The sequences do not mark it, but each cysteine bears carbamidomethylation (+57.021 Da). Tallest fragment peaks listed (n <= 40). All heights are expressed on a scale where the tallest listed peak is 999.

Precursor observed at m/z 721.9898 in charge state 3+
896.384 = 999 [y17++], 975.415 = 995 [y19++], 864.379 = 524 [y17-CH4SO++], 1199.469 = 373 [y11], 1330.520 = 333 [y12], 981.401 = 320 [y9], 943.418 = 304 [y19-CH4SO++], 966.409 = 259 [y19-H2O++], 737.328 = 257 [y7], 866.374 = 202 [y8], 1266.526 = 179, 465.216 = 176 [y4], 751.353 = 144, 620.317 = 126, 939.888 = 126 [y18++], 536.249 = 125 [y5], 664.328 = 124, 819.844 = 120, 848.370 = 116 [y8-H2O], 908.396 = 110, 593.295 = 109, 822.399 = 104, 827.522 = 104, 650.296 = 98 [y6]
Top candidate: TIASPGHGIMAM[Oxidation]DESNATCGK - more likely than not, 70% / TIASPGHGIM[Oxidation]AMDESNATCGK - less likely, 30%

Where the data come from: Biological source: Arabidopsis thaliana. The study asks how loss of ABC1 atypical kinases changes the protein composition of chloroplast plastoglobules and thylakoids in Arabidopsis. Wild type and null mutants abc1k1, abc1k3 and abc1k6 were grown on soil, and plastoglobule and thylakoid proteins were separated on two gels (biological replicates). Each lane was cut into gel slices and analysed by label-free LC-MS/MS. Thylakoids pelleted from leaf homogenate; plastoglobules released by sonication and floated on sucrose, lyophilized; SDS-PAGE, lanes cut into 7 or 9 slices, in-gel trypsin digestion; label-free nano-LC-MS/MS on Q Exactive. Conditions of this sample: strain: Col-0; time: 2.5 weeks growth; medium: soil, 16 hour photoperiod. Cleaved with trypsin. These spectra were measured on Q Exactive.